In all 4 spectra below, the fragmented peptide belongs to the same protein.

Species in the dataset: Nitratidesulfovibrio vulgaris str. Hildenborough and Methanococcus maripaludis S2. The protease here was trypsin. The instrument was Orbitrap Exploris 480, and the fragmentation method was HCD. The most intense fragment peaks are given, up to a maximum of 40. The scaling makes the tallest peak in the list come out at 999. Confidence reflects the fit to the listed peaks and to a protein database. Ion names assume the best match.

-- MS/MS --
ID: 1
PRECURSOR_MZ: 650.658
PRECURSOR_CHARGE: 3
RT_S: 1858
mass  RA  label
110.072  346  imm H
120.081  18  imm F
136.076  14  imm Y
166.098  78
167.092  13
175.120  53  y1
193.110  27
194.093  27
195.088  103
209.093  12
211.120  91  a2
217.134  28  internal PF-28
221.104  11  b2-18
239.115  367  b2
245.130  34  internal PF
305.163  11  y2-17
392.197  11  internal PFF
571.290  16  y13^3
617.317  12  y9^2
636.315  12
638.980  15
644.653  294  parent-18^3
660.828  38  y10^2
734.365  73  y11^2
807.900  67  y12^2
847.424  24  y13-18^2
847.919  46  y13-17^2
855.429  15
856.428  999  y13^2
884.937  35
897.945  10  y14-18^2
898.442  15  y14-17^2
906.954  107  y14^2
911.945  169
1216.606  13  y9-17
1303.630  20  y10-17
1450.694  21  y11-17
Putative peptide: HTPFFSGYRPQFYFR - firm

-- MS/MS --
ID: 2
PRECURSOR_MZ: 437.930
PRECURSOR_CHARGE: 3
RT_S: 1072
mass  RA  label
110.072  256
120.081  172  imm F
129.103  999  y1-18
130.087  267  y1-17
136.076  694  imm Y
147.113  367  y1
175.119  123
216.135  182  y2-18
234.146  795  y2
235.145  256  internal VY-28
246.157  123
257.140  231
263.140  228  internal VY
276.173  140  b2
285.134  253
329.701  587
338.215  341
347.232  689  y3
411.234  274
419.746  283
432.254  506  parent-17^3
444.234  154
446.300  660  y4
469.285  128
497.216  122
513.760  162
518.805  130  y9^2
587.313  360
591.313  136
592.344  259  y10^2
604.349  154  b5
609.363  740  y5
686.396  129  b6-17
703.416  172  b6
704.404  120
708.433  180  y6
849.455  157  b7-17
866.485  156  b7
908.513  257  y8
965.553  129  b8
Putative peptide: KFKAEVYVLSK - firm

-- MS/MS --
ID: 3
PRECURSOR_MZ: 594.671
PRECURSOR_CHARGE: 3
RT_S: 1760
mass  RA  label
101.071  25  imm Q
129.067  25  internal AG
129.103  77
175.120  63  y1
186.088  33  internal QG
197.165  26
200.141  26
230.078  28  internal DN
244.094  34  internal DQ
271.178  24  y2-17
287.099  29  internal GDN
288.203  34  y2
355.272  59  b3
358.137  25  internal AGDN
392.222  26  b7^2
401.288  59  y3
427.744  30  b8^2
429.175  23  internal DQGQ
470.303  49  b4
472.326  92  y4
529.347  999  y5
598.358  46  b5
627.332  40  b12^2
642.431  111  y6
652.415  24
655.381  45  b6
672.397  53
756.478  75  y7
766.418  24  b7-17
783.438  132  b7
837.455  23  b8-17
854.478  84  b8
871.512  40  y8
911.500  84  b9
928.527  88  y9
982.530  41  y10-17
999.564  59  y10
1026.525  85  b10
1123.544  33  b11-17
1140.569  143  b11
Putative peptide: KLLDQGQAGDNIGALLR - firm

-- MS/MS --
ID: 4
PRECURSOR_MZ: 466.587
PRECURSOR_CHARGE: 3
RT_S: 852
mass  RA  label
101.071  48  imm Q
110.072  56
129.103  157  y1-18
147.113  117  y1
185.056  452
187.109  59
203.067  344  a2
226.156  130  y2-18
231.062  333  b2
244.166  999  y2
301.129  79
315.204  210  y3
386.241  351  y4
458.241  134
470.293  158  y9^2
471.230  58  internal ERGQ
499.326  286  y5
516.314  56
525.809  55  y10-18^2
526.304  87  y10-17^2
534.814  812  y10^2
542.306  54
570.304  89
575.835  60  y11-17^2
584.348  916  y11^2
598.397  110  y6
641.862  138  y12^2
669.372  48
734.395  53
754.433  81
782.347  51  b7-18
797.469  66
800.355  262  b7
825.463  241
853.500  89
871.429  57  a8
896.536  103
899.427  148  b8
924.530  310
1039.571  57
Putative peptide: DDVERGQVLAAPK - firm

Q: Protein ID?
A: Elongation factor Tu (tuf, Q727D5, Nitratidesulfovibrio vulgaris).

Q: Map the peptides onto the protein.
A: KLLDQGQAGDNIGALLR (267-283), DDVERGQVLAAPK (288-300), KFKAEVYVLSK (307-317), HTPFFSGYRPQFYFR (323-337).

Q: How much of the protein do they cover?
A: 14% of the protein: 56 of 397 residues.